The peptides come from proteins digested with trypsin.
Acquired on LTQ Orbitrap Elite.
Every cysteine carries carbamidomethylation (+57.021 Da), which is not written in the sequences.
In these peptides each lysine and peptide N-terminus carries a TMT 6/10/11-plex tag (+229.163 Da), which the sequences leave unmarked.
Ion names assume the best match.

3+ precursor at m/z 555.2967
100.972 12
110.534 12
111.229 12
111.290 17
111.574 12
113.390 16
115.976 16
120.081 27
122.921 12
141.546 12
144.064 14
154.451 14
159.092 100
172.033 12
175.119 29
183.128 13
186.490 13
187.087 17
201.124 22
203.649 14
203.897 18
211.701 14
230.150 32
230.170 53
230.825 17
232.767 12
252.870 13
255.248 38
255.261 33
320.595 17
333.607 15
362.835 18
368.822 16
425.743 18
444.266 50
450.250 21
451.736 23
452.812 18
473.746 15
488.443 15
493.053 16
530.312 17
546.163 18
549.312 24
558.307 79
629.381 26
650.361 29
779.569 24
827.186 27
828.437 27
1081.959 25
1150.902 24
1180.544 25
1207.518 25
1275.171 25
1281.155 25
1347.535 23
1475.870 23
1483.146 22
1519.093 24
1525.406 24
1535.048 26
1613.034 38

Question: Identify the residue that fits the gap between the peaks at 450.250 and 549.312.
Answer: They sit 99.062 apart, and that matches valine (V) (residue mass 99.068).

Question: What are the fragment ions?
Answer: [(175.119, "y_1 +R"), (450.250, "y_3 +FQ"), (549.312, "y_4 +V"), (650.361, "y_5 +T"), (444.266, "b_2 +VD"), (558.307, "b_3 +N"), (828.437, "b_7"), (530.312, "a_3"), (120.081, "imm. F"), (159.092, "imm. W"), (230.170, "intact tag")]

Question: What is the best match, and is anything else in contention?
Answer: VDNVGGGWTVFQR (confidence 99%)

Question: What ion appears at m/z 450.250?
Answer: The ion observed at m/z 450.250 is y_3. It represents the last 3 residues (FQR), charge 1+.

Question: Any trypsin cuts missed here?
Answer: No, none.

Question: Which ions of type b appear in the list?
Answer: b2, b3 and b7.

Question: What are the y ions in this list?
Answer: y1, y3, y4 and y5.